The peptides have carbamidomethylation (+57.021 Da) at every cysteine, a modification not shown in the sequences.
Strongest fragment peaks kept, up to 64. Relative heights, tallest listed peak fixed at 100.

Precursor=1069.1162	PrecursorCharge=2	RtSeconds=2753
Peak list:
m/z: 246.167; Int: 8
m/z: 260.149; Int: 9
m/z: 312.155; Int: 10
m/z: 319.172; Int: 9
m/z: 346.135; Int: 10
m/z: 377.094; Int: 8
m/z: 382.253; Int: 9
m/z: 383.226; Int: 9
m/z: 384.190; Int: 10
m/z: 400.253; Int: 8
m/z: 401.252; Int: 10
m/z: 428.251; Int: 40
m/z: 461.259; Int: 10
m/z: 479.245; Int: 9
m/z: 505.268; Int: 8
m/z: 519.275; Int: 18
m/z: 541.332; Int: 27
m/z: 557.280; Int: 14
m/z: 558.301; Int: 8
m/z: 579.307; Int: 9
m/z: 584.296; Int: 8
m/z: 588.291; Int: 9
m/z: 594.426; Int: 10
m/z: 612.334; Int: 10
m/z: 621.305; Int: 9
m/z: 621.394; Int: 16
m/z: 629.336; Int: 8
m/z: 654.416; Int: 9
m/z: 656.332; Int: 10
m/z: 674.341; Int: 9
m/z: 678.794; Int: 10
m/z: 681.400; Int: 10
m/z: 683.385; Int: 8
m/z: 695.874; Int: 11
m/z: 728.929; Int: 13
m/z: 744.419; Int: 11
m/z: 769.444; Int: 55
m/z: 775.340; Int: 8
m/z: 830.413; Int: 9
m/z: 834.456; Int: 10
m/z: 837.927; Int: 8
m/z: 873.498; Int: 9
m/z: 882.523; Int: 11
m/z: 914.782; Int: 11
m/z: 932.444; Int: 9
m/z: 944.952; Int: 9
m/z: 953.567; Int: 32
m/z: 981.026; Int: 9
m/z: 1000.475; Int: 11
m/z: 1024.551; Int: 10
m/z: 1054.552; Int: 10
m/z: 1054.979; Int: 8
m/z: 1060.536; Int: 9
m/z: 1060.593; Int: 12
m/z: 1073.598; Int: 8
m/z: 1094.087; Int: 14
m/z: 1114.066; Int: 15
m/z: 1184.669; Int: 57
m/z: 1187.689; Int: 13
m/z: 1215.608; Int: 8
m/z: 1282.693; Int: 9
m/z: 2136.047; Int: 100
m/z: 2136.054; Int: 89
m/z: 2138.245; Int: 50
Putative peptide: ALSGVLLDLAPVALDAGFLGPK
Probability correct: 90%
Other contenders: none
Mods: none | Chemical formula: C100H165N23O28 | Calculated monoisotopic mass: 2136.2194 Da | Intensity explained: 25% | Bonds covered: 6 of 21 | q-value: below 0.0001 | Neutral mass: 2136.218 Da
Fragment annotation: y12 at 1184.669, b5 at 428.251, b6 at 541.332, b7 at 654.416, b8 at 769.444, b9 at 882.523, b10 at 953.567, a5 at 400.253, parent-NH3^2+ at 1060.593

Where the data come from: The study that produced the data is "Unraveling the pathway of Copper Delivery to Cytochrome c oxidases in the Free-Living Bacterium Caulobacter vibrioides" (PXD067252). The origin of the sample is Caulobacter vibrioides NA1000. The sample: strain: NA1000; material: whole cells. The digesting enzyme was trypsin. What were the spectra measured on? timsTOF Pro.